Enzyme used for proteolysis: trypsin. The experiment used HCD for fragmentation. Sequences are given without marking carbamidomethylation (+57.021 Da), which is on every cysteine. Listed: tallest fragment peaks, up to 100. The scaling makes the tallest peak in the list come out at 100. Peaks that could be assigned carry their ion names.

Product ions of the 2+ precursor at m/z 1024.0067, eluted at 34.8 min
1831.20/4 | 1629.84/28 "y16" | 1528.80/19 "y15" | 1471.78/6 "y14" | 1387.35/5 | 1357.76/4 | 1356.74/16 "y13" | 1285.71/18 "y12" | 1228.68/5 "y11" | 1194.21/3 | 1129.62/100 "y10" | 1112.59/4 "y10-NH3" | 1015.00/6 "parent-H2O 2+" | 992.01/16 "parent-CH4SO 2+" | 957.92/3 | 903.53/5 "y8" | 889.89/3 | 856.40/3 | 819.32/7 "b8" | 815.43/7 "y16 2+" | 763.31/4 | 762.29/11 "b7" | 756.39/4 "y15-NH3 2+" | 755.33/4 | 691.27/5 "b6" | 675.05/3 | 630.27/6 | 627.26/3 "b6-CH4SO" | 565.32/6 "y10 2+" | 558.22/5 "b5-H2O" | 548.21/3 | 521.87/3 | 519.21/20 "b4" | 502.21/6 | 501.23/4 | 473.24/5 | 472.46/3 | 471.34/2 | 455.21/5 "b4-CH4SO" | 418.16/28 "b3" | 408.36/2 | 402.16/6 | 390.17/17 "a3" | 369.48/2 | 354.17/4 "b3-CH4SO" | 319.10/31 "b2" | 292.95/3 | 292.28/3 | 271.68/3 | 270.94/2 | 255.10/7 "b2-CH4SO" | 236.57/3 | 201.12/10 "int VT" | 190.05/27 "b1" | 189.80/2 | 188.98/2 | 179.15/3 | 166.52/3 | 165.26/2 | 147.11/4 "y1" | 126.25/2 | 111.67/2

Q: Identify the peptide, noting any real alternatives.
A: (+42.01)-M(+15.99)EVTGDAGVPESGEIRTLK (confidence 99%)